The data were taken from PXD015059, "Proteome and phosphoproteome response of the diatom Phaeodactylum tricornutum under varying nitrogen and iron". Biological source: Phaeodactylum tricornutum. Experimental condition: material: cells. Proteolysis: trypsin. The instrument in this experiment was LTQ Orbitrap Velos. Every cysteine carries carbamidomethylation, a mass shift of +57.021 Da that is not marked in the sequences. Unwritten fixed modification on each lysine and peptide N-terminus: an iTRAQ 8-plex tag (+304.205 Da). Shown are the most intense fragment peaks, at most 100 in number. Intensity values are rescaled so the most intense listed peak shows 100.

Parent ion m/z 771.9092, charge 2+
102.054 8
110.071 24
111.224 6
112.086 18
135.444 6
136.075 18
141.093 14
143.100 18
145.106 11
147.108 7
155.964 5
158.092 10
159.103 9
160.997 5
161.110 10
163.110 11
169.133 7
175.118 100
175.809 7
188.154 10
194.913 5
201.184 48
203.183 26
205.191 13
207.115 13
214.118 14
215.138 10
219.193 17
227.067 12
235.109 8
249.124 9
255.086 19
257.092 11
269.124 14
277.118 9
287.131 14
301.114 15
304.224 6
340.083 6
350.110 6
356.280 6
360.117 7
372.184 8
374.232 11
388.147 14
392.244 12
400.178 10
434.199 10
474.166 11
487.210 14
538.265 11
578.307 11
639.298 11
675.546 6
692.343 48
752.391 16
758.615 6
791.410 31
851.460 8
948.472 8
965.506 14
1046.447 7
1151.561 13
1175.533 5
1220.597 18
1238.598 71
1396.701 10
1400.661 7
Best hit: SGENVLTSFER
Posterior probability: 99%
PTMs: only the fixed ones | Monoisotopic mass: 1541.7992 Da | Mass error: +3.0 ppm | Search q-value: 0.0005 | Protein: Uncharacterized protein (PTTT1_LOCUS43158, A0A8J9X5V5) | Position in protein: 165-175 | Protein's organism: Phaeodactylum tricornutum | Neutral mass: 1541.804 Da | Order not shown by the fragments: G2-E3, S8-E10
Matched peaks: 175.118 -> y(1) | 538.265 -> y(4) | 639.298 -> y(5) | 752.391 -> y(6) | 851.460 -> y(7) | 965.506 -> y(8) | 1151.561 -> y(10) | 392.244 -> b(1) | 578.307 -> b(3) | 692.343 -> b(4) | 791.410 -> b(5) | 158.092 -> y(1)-NH3 | 287.131 -> y(2)-NH3 | 434.199 -> y(3)-NH3 | 948.472 -> y(8)-NH3 | 301.114 -> int GEN | 400.178 -> int GENV | 102.054 -> imm E | 112.086 -> imm R-NH3